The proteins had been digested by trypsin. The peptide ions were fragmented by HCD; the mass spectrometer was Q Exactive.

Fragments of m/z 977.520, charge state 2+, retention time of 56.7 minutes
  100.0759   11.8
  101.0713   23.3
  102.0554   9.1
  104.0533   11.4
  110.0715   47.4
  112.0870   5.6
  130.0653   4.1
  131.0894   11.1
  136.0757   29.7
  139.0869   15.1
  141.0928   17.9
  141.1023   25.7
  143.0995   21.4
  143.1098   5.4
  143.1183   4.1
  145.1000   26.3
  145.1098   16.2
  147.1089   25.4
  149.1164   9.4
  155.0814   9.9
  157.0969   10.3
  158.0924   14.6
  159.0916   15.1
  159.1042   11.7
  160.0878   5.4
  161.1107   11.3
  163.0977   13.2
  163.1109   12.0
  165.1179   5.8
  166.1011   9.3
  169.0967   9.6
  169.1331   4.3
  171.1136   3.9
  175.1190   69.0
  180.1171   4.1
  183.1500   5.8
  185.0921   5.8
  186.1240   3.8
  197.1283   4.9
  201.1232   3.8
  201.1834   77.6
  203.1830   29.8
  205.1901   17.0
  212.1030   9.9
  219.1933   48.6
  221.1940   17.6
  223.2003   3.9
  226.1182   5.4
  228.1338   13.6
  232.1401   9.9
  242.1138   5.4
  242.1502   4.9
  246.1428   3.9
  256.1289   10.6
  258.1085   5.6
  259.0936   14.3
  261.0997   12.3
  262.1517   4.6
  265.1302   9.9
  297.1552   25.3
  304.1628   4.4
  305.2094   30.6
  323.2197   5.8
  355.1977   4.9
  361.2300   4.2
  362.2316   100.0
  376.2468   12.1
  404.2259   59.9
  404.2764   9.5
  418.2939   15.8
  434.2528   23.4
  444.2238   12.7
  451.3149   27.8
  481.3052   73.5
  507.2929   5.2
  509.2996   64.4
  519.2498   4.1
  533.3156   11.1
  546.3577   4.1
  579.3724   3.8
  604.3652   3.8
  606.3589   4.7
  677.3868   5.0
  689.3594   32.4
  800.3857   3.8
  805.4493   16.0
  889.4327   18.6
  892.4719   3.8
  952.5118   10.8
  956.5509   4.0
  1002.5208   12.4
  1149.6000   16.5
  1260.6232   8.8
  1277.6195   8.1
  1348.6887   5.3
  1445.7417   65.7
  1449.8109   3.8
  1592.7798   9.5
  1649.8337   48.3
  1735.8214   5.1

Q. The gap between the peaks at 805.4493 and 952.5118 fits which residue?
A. The two peaks differ by 147.0625; this matches phenylalanine (F), residue mass 147.0684.

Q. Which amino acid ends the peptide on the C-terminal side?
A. R (arginine).

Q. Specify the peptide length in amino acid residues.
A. It contains 15 residues.

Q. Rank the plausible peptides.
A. (+304.21)-GFPAQFIAEGLDQTR [almost certain, 99%]

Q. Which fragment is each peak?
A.
101.0713: immonium Q
102.0554: immonium E
112.0870: immonium R-17
158.0924: y1-17
175.1190: y1
258.1085: int AEG
297.1552: int PAQ
305.2094: whole tag
362.2316: b1
404.2259: y3
444.2238: int FPAQ
481.3052: a2
509.2996: b2
519.2498: y4
606.3589: b3
677.3868: b4
689.3594: y6
800.3857: y7-18
805.4493: b5
889.4327: y8
952.5118: b6
1002.5208: y9
1149.6000: y10
1260.6232: y11-17
1348.6887: y12
1445.7417: y13
1592.7798: y14

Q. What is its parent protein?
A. Isoleucyl-tRNA synthetase (PCOR1329_LOCUS26076, A0ABN9S303, Prorocentrum cordatum), residues 153 to 167.

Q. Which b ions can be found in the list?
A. b1, b2, b3, b4, b5 and b6.